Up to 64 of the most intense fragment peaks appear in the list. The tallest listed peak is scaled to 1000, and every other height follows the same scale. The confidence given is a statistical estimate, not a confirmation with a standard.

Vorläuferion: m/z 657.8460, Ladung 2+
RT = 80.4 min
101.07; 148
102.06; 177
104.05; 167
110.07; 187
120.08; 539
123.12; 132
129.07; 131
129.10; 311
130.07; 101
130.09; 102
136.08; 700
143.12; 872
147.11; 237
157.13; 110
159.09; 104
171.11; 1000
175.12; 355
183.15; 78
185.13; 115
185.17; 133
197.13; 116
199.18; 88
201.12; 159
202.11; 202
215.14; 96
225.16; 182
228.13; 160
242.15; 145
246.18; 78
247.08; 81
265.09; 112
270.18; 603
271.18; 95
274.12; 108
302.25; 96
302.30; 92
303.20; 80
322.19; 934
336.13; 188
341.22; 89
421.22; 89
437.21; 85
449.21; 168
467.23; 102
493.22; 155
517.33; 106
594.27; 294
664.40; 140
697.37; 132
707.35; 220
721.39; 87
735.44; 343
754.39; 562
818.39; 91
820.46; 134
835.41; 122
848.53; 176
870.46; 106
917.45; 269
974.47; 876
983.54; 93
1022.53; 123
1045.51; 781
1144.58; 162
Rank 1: GIVAGYGFIDFR (99%)
Mods: none
Calculated mass: 1313.6768 Da
Explained intensity: 57%
Bond coverage: 9 of 11
Measured neutral mass: 1313.677 Da
Residues the ladder does not order: G1-I2, F8-I9
Matched peaks:
  171.11 b2
  322.19 y2
  974.47 y8
  143.12 a2
  1045.51 y9
  136.08 imm Y
  270.18 b3
  754.39 y6
  120.08 imm F
  175.12 y1
  917.45 y7
  1144.58 y10
  228.13 int(VAG)
  101.07 int(AG-CO)
  697.37 y5
  129.07 int(AG)
  341.22 b4
  437.21 y3

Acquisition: Taxonomy: Ectocarpus siliculosus. Experimental condition: strain: Ec32; material: histones from isolated nuclei; extract: acid-extracted histones, SDS-PAGE gel band, protease digest. Proteins were cut into peptides with trypsin. Spectra from Q Exactive HF-X, fragmentation method HCD.